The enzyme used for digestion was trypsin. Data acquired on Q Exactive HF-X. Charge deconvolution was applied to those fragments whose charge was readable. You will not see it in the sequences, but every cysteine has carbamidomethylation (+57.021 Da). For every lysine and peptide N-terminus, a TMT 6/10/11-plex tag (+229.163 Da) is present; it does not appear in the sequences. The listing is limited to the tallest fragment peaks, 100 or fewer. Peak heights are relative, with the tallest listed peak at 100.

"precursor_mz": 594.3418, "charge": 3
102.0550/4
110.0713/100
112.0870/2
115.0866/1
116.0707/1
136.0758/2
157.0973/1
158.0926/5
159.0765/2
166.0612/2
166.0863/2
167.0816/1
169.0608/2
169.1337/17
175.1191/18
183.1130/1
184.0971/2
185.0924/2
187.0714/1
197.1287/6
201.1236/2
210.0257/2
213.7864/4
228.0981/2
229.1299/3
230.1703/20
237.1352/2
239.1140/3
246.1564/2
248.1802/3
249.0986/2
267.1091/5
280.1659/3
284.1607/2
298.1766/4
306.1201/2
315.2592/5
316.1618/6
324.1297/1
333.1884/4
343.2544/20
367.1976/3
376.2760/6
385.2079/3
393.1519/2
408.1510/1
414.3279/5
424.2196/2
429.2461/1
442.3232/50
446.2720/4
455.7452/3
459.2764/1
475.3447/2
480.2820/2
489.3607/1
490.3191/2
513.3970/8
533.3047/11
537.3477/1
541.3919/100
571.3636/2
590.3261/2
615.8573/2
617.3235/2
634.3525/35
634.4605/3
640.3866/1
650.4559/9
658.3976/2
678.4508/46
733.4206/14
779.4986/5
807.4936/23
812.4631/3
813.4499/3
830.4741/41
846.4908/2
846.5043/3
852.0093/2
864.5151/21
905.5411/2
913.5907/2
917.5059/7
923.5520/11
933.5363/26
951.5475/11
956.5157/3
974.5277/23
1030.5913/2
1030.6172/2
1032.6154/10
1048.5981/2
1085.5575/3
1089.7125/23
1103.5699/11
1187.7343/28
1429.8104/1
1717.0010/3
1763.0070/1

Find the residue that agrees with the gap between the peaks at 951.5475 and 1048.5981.
Measured gap 97.0506 versus residue mass 97.0528: a match to proline (P).

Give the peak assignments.
- 102.0550: imm. E
- 110.0713: imm. H
- 112.0870: imm. R-NH3
- 157.0973: int(SP-CO)
- 158.0926: y1-NH3+
- 159.0765: int(SA)
- 167.0816: int(SP-H2O)
- 169.0608: int(EG-H2O)
- 169.1337: int(PV-CO)
- 175.1191: y1+
- 183.1130: int(VT-H2O)
- 185.0924: int(SP)
- 187.0714: int(EG)
- 197.1287: int(PV)
- 201.1236: int(VT)
- 229.1299: y2-NH3+
- 230.1703: intact tag
- 237.1352: int(VH)
- 239.1140: int(HE-CO)
- 246.1564: y2+
- 249.0986: int(HE-H2O)
- 267.1091: int(HE)
- 280.1659: int(PVT-H2O)
- 284.1607: int(SPV)
- 298.1766: int(PVT)
- 306.1201: int(HEG-H2O)
- 315.2592: a1+
- 316.1618: y3-NH3+
- 324.1297: int(HEG)
- 333.1884: y3+
- 343.2544: b1+
- 385.2079: int(SPVT)
- 414.3279: a2+
- 429.2461: y4-NH3+
- 442.3232: b2+
- 446.2720: y4+
- 513.3970: a3+
- 533.3047: y5+
- 541.3919: b3+
- 615.8573: b10-H2O++
- 617.3235: y6-NH3+
- 634.3525: y6+
- 650.4559: a4+
- 678.4508: b4+
- 733.4206: y7+
- 779.4986: a5+
- 807.4936: b5+
- 812.4631: y8-H2O+
- 813.4499: y8-NH3+
- 830.4741: y8+
- 846.5043: b6-H2O+
- 864.5151: b6+
- 917.5059: y9+
- 923.5520: a7+
- 933.5363: b7-H2O+
- 951.5475: b7+
- 956.5157: y10-H2O+
- 974.5277: y10+
- 1030.5913: b8-H2O+
- 1048.5981: b8+
- 1085.5575: y11-H2O+
- 1103.5699: y11+

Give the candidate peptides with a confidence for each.
LVVHEGSPVTSISAR
Assignment confidence: 99%

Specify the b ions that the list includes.
b1, b2, b3, b4, b5, b6, b7 and b8.

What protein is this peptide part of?
WD repeat-containing protein 13 (WDR13, Q9H1Z4), residues 346 to 360.

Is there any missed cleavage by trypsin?
The peptide contains none.